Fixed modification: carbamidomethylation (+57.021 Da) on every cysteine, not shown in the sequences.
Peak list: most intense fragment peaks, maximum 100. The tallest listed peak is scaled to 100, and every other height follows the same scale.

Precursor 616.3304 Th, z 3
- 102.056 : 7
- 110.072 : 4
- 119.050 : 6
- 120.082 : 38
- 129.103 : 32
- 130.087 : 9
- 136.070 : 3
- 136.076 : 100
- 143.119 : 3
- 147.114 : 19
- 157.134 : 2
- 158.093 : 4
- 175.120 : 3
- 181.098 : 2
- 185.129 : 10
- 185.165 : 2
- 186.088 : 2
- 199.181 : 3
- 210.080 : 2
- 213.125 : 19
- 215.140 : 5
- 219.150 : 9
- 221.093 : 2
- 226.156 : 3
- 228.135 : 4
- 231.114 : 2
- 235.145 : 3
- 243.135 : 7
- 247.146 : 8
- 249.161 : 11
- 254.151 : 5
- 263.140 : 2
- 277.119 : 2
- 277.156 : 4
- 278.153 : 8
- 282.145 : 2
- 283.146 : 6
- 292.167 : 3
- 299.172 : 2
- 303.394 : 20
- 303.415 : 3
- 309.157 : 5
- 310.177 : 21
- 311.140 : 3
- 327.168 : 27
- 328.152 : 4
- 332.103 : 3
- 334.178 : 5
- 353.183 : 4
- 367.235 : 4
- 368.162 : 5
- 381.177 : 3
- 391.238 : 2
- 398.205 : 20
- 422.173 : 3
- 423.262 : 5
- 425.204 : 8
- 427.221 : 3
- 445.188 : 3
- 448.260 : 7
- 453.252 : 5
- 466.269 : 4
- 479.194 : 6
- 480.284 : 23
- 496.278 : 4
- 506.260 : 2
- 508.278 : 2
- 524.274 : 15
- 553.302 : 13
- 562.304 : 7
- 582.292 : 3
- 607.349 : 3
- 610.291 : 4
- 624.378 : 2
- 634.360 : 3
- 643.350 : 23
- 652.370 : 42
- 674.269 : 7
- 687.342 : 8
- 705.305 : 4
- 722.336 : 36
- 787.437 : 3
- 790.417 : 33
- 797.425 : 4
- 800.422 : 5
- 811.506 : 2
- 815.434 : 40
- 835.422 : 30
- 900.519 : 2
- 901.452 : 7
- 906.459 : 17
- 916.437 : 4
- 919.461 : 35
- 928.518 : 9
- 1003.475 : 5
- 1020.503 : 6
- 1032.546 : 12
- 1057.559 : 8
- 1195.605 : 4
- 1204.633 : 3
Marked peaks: y(1) +K 147.114, y(2) +Y 310.177, y(3) +L 423.262, y(4) +G 480.284, y(5) +Y 643.350, y(6) +F 790.417, y(7) +E 919.461, y(8) +L 1032.546, y(9) +Y 1195.605, b(2) +KP 226.156, b(5) +PTE 553.302, b(5) 2+ 277.156, b(6) +V 652.370, b(7) +Y 815.434, b(8) +L 928.518, b(9) +E 1057.559, b(10) +F 1204.633, y(1)-H2O 129.103, y(1)-NH3 130.087, y(2)-H2O 292.167, y(7)-H2O 901.452, b(6)-H2O 634.360, b(7)-H2O 797.425, a(6) 624.378, a(7) 787.437, a(8) 900.519, internal LE-CO 215.140, internal YG 221.093, internal VY-CO 235.145, internal LE 243.135, internal VY 263.140, internal EF 277.119, internal FY-CO 283.146, internal FY 311.140, internal PTE 328.152, internal YGL 334.178, internal FYG 368.162, internal PPTE 425.204, internal PTEV 427.221, internal PPTEV 524.274, internal PPTEVY 687.342, imm(E) 102.056, imm(F) 120.082, imm(Y) 136.076
Assignment: KPPTEVYLEFYGLYK (almost certain)
Formula: C91H131N17O24
Precursor error: +7.6 ppm
From protein: Acyl-CoA binding protein 5 (Acbp5, Q9VSP9)
Residues: 17-31

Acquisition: The sample is from Drosophila melanogaster. The proteins underwent trypsin digestion. The peptide ions were fragmented by HCD.